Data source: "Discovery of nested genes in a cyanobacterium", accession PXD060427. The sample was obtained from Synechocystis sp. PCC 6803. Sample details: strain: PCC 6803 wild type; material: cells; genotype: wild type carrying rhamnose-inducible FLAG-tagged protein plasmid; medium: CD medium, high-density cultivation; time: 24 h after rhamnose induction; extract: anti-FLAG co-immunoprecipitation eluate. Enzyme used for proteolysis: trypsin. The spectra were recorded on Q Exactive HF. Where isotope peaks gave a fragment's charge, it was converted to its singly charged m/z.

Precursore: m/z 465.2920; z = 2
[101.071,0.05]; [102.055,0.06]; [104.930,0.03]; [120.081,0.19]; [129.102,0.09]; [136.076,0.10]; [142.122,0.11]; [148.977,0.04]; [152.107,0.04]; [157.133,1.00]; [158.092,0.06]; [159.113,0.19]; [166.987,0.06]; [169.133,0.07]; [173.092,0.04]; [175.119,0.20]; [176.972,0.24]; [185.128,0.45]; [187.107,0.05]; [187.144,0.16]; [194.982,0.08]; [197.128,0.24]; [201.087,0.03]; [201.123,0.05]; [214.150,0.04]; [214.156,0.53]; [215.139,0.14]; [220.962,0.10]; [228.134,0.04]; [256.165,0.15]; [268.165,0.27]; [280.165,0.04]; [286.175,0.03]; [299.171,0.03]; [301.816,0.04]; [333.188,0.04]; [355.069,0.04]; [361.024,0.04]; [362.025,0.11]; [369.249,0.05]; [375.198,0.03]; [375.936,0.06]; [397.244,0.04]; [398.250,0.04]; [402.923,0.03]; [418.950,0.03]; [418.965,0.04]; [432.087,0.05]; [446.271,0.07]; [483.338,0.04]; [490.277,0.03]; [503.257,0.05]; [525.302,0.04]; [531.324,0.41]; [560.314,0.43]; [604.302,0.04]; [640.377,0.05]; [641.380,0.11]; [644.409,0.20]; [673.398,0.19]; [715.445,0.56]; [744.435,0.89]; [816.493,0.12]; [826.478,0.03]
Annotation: 175.119 is y1 +R; 531.324 is y5; 644.409 is y6 +I; 715.445 is y7 +A; 816.493 is y8 +T; 215.139 is b2 +LT; 286.175 is b3 +A; 158.092 is y1-17; 197.128 is b2-18; 268.165 is b3-18; 187.144 is a2; 256.165 is internal-AIA
Candidates:
1) LTAIATALR [99%]
Calculated monoisotopic mass: 928.5706 Da; Precursor mass error: -1.2 ppm; Matched intensity: 29%; Cleavages seen: 5 of 8; Species: Synechocystis sp.; Measured neutral mass: 928.569 Da; Residues whose order the peaks leave open: A5-L8